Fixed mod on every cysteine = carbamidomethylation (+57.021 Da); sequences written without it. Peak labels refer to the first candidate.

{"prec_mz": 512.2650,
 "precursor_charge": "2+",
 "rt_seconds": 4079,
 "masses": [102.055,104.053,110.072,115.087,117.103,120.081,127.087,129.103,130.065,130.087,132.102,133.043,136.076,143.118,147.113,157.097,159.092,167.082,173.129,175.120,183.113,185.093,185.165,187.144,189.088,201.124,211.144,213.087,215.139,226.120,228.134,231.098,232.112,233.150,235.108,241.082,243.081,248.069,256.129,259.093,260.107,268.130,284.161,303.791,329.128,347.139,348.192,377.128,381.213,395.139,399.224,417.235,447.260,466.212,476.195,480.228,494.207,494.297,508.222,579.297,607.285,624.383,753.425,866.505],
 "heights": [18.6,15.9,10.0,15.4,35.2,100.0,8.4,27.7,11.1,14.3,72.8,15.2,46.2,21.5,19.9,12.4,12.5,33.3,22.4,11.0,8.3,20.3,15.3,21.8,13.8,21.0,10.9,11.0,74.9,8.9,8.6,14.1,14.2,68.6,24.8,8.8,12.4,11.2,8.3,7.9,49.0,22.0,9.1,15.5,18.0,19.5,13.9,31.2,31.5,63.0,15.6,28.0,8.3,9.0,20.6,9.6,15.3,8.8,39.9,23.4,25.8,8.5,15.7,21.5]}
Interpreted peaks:
132.102  y1
233.150  y2
417.235  y4
260.107  b2
347.139  b3
494.207  b4
215.139  y2-H2O
399.224  y4-H2O
329.128  b3-H2O
476.195  b4-H2O
232.112  a2
466.212  a4
348.192  int. SFL
377.128  int. CSF-H2O
395.139  int. CSF
508.222  int. CSFL
120.081  imm(F)
133.043  imm(C(cam))
First choice: VCSFLPSTI
Certainty: 0.99
PTMs: only the fixed ones; Molecular formula: C46H74N10O14S; Monoisotopic mass: 1022.5107 Da; Mass error: +4.7 ppm; Intensity explained: 47%; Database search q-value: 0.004; Neutral mass: 1022.515 Da

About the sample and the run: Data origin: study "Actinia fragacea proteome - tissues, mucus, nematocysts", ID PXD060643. Organism of origin: Actinia fragacea. Conditions of this sample: extract: SDT buffer protein extract, trypsin digest. The sample was digested using trypsin. Measured on Q Exactive HF (HCD).